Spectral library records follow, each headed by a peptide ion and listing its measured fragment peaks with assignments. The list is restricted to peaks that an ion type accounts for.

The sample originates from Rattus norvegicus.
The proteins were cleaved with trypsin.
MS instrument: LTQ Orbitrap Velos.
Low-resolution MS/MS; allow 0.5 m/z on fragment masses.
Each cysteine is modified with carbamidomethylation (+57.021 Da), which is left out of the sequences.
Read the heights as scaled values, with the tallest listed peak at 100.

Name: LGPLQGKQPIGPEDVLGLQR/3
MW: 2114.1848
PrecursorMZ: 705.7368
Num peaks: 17
416.3 12 y3
473.4 22 y4
513.9 33 y9++
584.9 8 b12-H2O++
586.5 19 y5
647.8 40 y12++
649.4 98 y18+++ or b13-H2O++
666.5 8 a7
668.5 11 y6-NH3 or y19+++
804.4 100 y15++
868.2 26 y16++
973.3 9 y18++
1026.6 9 y9
1032.7 16 b10
1083.7 40 y10
1084.6 19 y10 isotope
1089.7 15 b11
Reliability: 0.99

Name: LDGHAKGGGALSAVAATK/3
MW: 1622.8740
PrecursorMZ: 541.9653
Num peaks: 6
533.2 100 b12++
601.3 12 y14++
618.0 33 b14++
653.3 25 b15++
689.1 30 b16++
698.4 35 y16++
Reliability: 0.99